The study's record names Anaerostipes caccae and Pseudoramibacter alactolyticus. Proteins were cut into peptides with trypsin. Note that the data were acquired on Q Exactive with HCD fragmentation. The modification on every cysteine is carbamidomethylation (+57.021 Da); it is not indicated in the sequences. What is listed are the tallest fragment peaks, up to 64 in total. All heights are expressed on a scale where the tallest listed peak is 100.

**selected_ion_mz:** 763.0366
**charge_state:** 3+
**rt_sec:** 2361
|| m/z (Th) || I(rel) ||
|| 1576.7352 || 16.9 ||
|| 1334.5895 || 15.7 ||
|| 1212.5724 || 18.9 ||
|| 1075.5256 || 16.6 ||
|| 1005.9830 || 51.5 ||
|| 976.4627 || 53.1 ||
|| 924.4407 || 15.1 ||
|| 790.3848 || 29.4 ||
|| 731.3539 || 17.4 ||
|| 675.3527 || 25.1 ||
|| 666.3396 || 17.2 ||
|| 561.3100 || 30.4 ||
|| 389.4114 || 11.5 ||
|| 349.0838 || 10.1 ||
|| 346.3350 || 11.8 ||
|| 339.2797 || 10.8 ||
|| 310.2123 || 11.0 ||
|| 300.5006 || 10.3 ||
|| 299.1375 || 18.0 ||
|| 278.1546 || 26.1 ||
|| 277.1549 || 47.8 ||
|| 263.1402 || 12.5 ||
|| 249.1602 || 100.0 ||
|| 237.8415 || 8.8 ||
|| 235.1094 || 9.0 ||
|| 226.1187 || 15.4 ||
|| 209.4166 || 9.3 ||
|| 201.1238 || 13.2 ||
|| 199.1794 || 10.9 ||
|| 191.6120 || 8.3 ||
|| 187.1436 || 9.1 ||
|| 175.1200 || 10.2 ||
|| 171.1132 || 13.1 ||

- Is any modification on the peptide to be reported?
  The answer is no.

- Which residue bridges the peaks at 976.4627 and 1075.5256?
  The spacing comes out at 99.0629. That corresponds to valine (V), residue mass 99.0684.

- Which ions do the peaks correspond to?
  201.1238 (int TV) | 235.1094 (int YA) | 249.1602 (a2) | 277.1549 (b2) | 278.1546 (y2) | 299.1375 (int NPS) | 561.3100 (y5) | 675.3527 (y6) | 731.3539 (y12++) | 790.3848 (y7) | 924.4407 (y16++) | 976.4627 (y8) | 1005.9830 (y17++) | 1075.5256 (y9) | 1212.5724 (b10) | 1576.7352 (y13)

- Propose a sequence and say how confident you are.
  * IYYATVDKEEVWDNPSVMK (prob. 99%)

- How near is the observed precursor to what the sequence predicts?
  The expected m/z is 763.0366, making the error +0.1 ppm.

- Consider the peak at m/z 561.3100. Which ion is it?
  At m/z 561.3100: y5, corresponding to the last 5 residues (PSVMK), charge 1+.

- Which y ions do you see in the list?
  y2, y5, y6, y7, y8, y9, y12, y13, y16 and y17.